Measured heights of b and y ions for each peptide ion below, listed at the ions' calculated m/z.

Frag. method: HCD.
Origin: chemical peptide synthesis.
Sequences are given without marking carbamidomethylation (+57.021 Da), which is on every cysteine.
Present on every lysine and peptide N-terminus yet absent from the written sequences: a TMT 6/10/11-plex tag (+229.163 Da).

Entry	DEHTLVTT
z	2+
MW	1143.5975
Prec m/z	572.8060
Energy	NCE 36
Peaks
120.066;20 [y1]
221.113;70 [y2]
345.197;100 [b1]
356.677;999 [b4(2+)]
413.219;160 [b5(2+)]
462.753;40 [b6(2+)]
474.240;190 [b2]
611.299;260 [b3]
712.346;190 [b4]
825.430;100 [b5]
924.499;30 [b6]
$$$$

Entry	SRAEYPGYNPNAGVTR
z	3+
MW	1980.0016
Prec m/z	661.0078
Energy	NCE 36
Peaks
175.119;480 [y1]
237.155;60 [b2(2+)]
276.167;80 [y2]
337.195;460 [b4(2+)]
357.698;220 [y7(2+)]
418.727;140 [b5(2+)]
432.257;130 [y4]
467.253;100 [b6(2+)]
495.764;300 [b7(2+)]
503.294;270 [y5]
573.289;90 [y11(2+)]
577.296;270 [b8(2+)]
617.337;320 [y6]
634.317;759 [b9(2+)]
673.383;160 [b4]
682.843;90 [b10(2+)]
714.389;999 [y7]
739.865;120 [b11(2+)]
775.383;80 [b12(2+)]
803.894;120 [b13(2+)]
828.432;320 [y8]
836.446;130 [b5]
853.428;80 [b14(2+)]
903.952;90 [b15(2+)]
990.521;200 [b7]
1048.517;160 [y10]
1145.570;220 [y11]
1153.584;100 [b8]
1267.627;210 [b9]
1308.633;80 [y12]
$$$$

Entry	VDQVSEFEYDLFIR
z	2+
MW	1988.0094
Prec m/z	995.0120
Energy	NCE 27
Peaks
175.119;240 [y1]
288.203;40 [y2]
329.239;310 [b1]
435.271;60 [y3]
444.266;869 [b2]
548.355;999 [y4]
572.324;210 [b3]
663.382;30 [y5]
671.393;310 [b4]
758.425;70 [b5]
826.446;200 [y6]
887.467;180 [b6]
955.488;60 [y7]
1034.536;100 [b7]
1102.557;110 [y8]
1163.578;160 [b8]
1231.599;30 [y9]
1318.631;160 [y10]
1417.700;60 [y11]
1441.668;330 [b10]
1545.758;180 [y12]
1554.753;30 [b11]
1660.785;80 [y13]
1701.821;30 [b12]
$$$$

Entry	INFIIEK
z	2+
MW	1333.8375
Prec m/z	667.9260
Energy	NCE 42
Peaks
343.254;609 [b1]
376.276;809 [y1]
457.297;809 [b2]
505.318;639 [y2]
604.366;999 [b3]
618.402;679 [y3]
717.450;709 [b4]
731.486;310 [y4]
830.534;300 [b5]
878.555;150 [y5]
959.576;160 [b6]
992.598;270 [y6]
$$$$

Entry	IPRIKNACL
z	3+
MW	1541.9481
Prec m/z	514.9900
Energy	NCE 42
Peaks
132.102;110 [y1]
292.133;240 [y2]
298.708;190 [b3(2+)]
343.254;999 [b1]
590.900;40 [b6(2+)]
596.408;40 [b3]
600.858;509 [y8(2+)]
709.492;50 [b4]
834.471;90 [y5]
947.555;50 [y6]
1200.708;40 [y8]
$$$$

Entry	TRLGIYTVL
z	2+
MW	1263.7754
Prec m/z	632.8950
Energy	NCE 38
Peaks
132.102;90 [y1]
231.170;180 [y2]
329.216;60 [b4(2+)]
331.218;20 [b1]
332.218;10 [y3]
385.758;90 [b5(2+)]
467.290;350 [b6(2+)]
467.790;120 [y8(2+)]
487.319;40 [b2]
517.813;999 [b7(2+)]
567.348;460 [b8(2+)]
600.403;30 [b3]
657.424;30 [b4]
770.509;90 [b5]
933.572;110 [b6]
934.572;60 [y8]
1034.620;190 [b7]
1133.688;20 [b8]
$$$$

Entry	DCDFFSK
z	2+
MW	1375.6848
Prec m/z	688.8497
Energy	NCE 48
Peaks
345.197;480 [b1]
376.276;210 [y1]
463.308;200 [y2]
505.228;140 [b2]
610.376;70 [y3]
620.255;999 [b3]
757.445;40 [y4]
767.323;90 [b4]
914.392;30 [b5]
$$$$